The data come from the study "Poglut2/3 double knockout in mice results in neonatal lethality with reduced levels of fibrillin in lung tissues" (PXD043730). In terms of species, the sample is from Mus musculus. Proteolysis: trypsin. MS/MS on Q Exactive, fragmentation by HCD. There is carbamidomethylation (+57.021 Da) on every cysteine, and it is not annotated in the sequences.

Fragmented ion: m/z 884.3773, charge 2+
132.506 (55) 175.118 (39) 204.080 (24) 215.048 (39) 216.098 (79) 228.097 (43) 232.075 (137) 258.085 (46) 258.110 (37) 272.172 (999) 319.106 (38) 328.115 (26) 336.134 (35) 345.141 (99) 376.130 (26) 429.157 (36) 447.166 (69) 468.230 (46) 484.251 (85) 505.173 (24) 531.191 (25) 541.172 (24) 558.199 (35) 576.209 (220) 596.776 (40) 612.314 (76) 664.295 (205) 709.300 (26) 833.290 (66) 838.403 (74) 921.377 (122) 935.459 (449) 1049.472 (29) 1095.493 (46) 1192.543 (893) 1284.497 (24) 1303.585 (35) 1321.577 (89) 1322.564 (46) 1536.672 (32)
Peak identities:
- 175.118: y_1 +R
- 272.172: y_2 +P
- 484.251: y_4 +PD
- 612.314: y_5 +Q
- 838.403: y_7 +PE
- 935.459: y_8 +P
- 468.230: y_8²⁺
- 1095.493: y_9 +C
- 1192.543: y_10 +P
- 596.776: y_10²⁺
- 1321.577: y_11 +E
- 1536.672: y_13 +SQ
- 232.075: b_2 +AC
- 319.106: b_3 +S
- 447.166: b_4 +Q
- 576.209: b_5 +E
- 833.290: b_7 +PC
- 1284.497: b_11
- 1303.585: y_11-H2O
- 429.157: b_4-H2O
- 558.199: b_5-H2O
- 204.080: a_2
- 216.098: SQ internal
- 258.110: QE internal
- 345.141: SQE internal
- 376.130: CSQ internal
- 505.173: CSQE internal
- 664.295: PPEQPD internal
- 709.300: PCPPEQ internal
ID: ACSQEPCPPEQPDPR
Confidence: secure
PTMs: only the fixed ones
Theoretical neutral mass: 1766.7352 Da
Mass error: +2.7 ppm
Intensity explained: 89%
Cleavages seen: 11 of 14
Measured neutral mass: 1766.740 Da